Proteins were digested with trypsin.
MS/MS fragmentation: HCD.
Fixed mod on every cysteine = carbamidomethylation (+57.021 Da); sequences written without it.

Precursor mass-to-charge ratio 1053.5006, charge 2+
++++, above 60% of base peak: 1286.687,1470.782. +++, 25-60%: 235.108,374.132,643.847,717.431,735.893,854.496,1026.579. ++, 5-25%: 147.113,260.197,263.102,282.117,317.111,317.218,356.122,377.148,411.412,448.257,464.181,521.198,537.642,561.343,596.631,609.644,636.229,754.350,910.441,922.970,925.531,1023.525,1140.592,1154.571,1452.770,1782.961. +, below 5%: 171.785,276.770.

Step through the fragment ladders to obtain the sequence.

From precursor m/z 1053.5006 and charge 2+, the neutral mass comes to 2104.987 Da.

y ladder, read from the C-terminal end, beginning with water plus a proton (19.018):
y1 147.113: +128.095 = K
y2 260.197: +113.084 = L/I
y3 317.218: +57.021 = G
y4 448.257: +131.039 = M
y5 561.343: +113.086 = L/I
y? 717.431: +156.088 = perhaps R, or G + V (order unknown)
y? 854.496: +137.065 = H
y? 925.531: +71.035 = A
y? 1026.579: +101.048 = T
y? 1286.687: +260.108 = perhaps L/I + M(+15.99), or P + Y (order unknown)
y? 1470.782: +184.095 = perhaps P + S (order unknown)
Between the last y ion and the whole peptide (MH+): 635.21 = a stretch that the mass alone does not identify

b series, read from the N-terminus, beginning at a proton (1.007):
b2 263.102: +262.095 = perhaps D + F, or M + M (order unknown)
b? 377.148: +114.046 = tentatively N, or G + G
b? 464.181: +87.033 = S
b? 521.198: +57.017 = G
b? 636.229: +115.031 = D

That gives <gap 262.095><gap 114.046>SGD<gap 184.095><gap 260.108>TAH<gap 156.088>LMGLK; these steps do not settle the rest. Any L could be I.

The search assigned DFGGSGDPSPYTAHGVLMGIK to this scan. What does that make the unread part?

DF weighs 262.095, for the gap of 262.095.
GG weighs 114.043, for the gap of 114.046.
PS weighs 184.085, for the gap of 184.095.
PY weighs 260.116, for the gap of 260.108.
GV weighs 156.090, for the gap of 156.088.
Peptide mass: 2104.989 Da (calculated).

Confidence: 99%
Fragment annotation: [(147.113, "y1+"), (260.197, "y2+"), (317.218, "y3+"), (448.257, "y4+"), (561.343, "y5+"), (717.431, "y7+"), (854.496, "y8+"), (925.531, "y9+"), (1026.579, "y10+"), (1286.687, "y12+"), (643.847, "y12++"), (1470.782, "y14+"), (735.893, "y14++"), (263.102, "b2+"), (377.148, "b4+"), (464.181, "b5+"), (521.198, "b6+"), (636.229, "b7+"), (1452.770, "y14-H2O+"), (235.108, "a2+"), (317.111, "int(GSGD)")]